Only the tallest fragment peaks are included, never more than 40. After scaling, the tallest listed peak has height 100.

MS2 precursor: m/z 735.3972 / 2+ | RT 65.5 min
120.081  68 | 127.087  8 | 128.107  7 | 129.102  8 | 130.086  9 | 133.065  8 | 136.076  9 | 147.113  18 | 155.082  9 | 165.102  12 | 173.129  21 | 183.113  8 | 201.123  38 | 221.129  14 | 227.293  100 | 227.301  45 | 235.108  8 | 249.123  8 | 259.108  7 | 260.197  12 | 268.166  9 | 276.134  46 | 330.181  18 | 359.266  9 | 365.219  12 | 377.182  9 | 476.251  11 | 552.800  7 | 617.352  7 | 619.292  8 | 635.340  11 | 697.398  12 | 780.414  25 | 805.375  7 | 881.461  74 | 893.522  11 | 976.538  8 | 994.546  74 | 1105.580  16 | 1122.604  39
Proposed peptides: {"VTFQLTYEEVLK": "99%"}
Elemental formula: C69H108N14O21
Calculated mass: 1468.7813 Da
Error: -1.0 ppm
Bonds covered: 9 of 11
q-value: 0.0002
Protein match: Inter-alpha-trypsin inhibitor heavy chain H1 (ITIH1, P19827)
Position in protein: 158-169
Peak labels: 120.081: immonium F; 129.102: y1-H2O; 130.086: y1-NH3; 136.076: immonium Y; 147.113: y1; 173.129: a2; 183.113: b2-H2O; 201.123: b2; 221.129: internal TF-CO; 249.123: internal TF; 260.197: y2; 276.134: internal FQ; 330.181: b3-H2O; 359.266: y3; 377.182: internal TFQ; 476.251: b4; 552.800: y9-H2O^2; 617.352: y5; 635.340: y10^2; 780.414: y6; 881.461: y7; 976.538: y8-H2O; 994.546: y8; 1105.580: y9-NH3; 1122.604: y9

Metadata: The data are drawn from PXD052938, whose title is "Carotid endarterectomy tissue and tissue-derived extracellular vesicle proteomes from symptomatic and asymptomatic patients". Source species: Homo sapiens. Peptides were produced with trypsin as the protease. Instrument = Orbitrap Exploris 480; fragmentation = HCD.